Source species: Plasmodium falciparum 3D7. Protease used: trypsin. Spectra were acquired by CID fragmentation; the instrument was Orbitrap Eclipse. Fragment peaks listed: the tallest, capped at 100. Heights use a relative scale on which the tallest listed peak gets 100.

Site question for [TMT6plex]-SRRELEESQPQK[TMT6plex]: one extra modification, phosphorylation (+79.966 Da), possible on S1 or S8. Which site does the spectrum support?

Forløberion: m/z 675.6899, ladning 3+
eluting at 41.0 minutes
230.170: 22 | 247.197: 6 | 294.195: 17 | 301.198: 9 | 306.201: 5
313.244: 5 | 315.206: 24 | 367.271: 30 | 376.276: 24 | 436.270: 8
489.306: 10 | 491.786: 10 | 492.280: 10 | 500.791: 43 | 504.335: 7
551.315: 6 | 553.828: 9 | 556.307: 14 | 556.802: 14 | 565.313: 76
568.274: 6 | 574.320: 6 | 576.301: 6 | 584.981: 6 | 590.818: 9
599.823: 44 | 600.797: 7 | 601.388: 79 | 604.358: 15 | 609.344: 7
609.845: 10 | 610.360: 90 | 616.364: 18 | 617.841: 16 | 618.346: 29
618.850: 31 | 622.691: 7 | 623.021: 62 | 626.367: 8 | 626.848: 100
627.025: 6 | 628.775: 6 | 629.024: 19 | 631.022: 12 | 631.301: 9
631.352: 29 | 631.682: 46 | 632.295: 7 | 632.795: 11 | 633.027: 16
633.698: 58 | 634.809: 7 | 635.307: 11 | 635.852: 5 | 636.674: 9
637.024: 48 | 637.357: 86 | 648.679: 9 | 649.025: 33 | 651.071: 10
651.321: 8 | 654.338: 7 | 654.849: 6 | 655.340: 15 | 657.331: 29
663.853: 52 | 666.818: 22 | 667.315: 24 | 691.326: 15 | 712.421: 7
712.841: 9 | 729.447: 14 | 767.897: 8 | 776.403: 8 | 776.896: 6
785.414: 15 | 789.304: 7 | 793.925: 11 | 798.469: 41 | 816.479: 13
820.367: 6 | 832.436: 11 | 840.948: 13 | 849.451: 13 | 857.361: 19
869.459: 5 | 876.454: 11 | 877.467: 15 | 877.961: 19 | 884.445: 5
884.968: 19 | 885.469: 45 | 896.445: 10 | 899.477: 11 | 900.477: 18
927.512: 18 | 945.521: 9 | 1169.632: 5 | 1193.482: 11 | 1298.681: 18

Site assignment: S8 ([TMT6plex]-SRRELEES[Phospho]QPQK[TMT6plex]). b3++ at 315.206, b6++ at 500.791 and b7++ at 565.313 will fit S8 but will not fit S1.

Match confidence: secure
Annotation:
  230.17 whole tag
  301.20 y3++
  306.20 b3-H2O++
  315.21 b3++
  376.28 y1
  436.27 b5++
  491.79 b6-H2O++
  492.28 b6-NH3++
  500.79 b6++
  504.34 y2
  556.31 b7-H2O++
  556.80 b7-NH3++
  565.31 b7++
  599.82 b8-H3PO4++
  601.39 y3
  663.85 b9-H3PO4++
  712.42 y4-NH3
  712.84 b9++
  729.45 y4
  776.40 b11-H3PO4++
  798.47 y5-H3PO4
  896.45 y5
  927.51 y6-H3PO4
  1169.63 y8-H3PO4
  1298.68 y9-H3PO4